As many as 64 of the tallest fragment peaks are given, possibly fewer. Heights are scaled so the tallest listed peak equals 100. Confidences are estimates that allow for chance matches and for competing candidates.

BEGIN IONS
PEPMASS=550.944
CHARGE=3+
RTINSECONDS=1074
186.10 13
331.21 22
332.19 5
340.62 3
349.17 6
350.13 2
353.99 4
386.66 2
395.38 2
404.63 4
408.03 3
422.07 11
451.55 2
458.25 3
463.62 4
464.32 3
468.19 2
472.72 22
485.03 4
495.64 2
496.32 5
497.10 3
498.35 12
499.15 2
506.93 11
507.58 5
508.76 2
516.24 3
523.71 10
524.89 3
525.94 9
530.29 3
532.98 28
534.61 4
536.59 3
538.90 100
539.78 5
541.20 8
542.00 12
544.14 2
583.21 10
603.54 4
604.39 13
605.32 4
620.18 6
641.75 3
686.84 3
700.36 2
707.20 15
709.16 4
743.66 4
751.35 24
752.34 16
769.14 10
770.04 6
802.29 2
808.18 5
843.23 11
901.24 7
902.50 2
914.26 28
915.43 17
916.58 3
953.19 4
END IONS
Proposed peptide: M(ox)IHNAPYTSSSIVSK, 99%
Modifications: oxidation on M1
Calculated mass: 1649.8083 Da
Share of listed intensity explained: 16%
Cleavages seen: 5 of 14
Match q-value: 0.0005
Protein: Iron-regulated ABC transporter membrane component SufB (C8U37_11210, A0A2T5IIW4)
Observed mass: 1649.810 Da
Ions assigned:
404.63: y8(2+)
422.07: b7(2+)
472.72: b8(2+)
534.61: y10(2+)
583.21: b5
620.18: y6
707.20: y7
709.16: b13(2+)
843.23: b7

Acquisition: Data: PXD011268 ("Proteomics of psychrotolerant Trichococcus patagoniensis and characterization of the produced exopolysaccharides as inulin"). The biological source of the sample is Trichococcus patagoniensis. Sample details: strain: DSM 18806T; material: cells; treatment: growth at 30 °C; extract: French press lysate, in-gel tryptic digest; fraction: gel slice b. Digestion: trypsin. Instrument: LTQ Orbitrap (fragmentation by CID). Fragment m/z values are accurate only to about 0.5.